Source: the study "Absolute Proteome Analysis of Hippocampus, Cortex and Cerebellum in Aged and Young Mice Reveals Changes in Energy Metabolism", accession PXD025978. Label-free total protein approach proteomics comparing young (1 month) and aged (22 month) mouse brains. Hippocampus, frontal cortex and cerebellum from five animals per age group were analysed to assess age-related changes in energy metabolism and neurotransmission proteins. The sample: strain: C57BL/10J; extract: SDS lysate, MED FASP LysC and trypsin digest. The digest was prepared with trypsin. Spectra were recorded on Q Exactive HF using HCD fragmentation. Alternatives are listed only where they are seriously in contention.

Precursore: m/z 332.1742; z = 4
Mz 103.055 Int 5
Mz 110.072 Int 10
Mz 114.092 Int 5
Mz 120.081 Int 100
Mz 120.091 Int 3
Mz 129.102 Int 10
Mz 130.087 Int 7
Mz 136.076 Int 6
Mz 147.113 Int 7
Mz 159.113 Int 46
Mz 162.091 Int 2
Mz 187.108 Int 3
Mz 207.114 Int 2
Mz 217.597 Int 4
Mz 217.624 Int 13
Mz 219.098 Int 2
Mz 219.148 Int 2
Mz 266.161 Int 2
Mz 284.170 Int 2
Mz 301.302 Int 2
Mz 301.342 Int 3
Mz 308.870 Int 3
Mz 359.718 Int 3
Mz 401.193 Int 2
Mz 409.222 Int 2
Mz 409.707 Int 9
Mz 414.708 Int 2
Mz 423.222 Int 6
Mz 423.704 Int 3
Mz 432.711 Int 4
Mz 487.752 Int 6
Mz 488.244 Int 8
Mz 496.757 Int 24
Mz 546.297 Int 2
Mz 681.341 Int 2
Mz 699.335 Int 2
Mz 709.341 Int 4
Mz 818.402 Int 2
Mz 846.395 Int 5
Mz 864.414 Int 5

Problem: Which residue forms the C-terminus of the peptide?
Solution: Lysine, symbol K.

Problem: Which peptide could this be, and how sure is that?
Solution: FSVFYRNQHK (0.99)

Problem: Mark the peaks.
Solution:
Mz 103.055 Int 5 none
Mz 110.072 Int 10 H immonium
Mz 114.092 Int 5 none
Mz 120.081 Int 100 F immonium
Mz 120.091 Int 3 none
Mz 129.102 Int 10 y(1)-H2O
Mz 130.087 Int 7 y(1)-NH3
Mz 136.076 Int 6 Y immonium
Mz 147.113 Int 7 y(1)
Mz 159.113 Int 46 internal SV-CO
Mz 162.091 Int 2 none
Mz 187.108 Int 3 internal SV
Mz 207.114 Int 2 a(2)
Mz 217.597 Int 4 none
Mz 217.624 Int 13 none
Mz 219.098 Int 2 none
Mz 219.148 Int 2 none
Mz 266.161 Int 2 y(2)-H2O
Mz 284.170 Int 2 y(2)
Mz 301.302 Int 2 none
Mz 301.342 Int 3 none
Mz 308.870 Int 3 none
Mz 359.718 Int 3 none
Mz 401.193 Int 2 none
Mz 409.222 Int 2 none
Mz 409.707 Int 9 none
Mz 414.708 Int 2 y(6)-NH3++
Mz 423.222 Int 6 y(6)++
Mz 423.704 Int 3 none
Mz 432.711 Int 4 none
Mz 487.752 Int 6 none
Mz 488.244 Int 8 y(7)-NH3++
Mz 496.757 Int 24 y(7)++
Mz 546.297 Int 2 y(8)++
Mz 681.341 Int 2 none
Mz 699.335 Int 2 none
Mz 709.341 Int 4 none
Mz 818.402 Int 2 none
Mz 846.395 Int 5 none
Mz 864.414 Int 5 none

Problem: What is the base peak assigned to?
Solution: For m/z 120.081, the assignment is F immonium: the immonium ion of phenylalanine.

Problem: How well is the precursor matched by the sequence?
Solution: The calculated m/z equals 332.1742; accordingly, the error equals 0.0 ppm.

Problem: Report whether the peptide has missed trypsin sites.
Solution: Missed sites: 1, after R6.